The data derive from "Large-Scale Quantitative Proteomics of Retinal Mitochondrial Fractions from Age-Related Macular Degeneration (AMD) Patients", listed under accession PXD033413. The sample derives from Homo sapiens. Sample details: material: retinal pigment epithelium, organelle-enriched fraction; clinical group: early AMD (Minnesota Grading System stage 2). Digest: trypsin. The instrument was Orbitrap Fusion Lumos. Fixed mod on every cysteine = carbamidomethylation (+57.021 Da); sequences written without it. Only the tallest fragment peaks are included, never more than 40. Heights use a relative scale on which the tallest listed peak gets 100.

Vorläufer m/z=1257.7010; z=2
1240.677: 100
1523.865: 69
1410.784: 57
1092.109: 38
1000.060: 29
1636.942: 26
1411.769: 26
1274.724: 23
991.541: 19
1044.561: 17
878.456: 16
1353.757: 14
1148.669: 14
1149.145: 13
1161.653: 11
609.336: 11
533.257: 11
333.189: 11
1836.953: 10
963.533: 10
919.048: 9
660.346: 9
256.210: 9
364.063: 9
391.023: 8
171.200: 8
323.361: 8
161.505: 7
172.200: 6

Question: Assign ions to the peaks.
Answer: 1240.677 = y11 | 1523.865 = y14 | 1410.784 = y13 | 1092.109 = y20²⁺ | 1000.060 = y18²⁺ | 1636.942 = y15 | 1274.724 = b12 | 991.541 = b9 | 1044.561 = y9 | 878.456 = b8 | 1353.757 = y12 | 1148.669 = y21²⁺ | 1161.653 = b11 | 609.336 = y5 | 333.189 = y3 | 660.346 = PSPQHI internal

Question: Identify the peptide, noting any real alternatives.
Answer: FALPSPQHILGLPVGQHIYLSAR
P(correct): 0.99